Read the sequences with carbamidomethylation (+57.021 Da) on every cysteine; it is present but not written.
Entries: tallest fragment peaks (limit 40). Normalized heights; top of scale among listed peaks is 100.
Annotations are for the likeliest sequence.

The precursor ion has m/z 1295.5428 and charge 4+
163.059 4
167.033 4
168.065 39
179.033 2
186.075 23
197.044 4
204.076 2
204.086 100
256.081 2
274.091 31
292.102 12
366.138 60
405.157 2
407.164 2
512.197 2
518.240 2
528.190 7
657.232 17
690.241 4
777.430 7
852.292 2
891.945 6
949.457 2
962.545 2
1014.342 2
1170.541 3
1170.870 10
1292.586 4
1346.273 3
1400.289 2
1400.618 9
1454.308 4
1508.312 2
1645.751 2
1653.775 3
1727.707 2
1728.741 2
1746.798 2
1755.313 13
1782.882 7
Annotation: none made
Sequences that fit: no reliable match

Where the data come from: Peptides were produced with trypsin as the protease. The fragments were produced by HCD.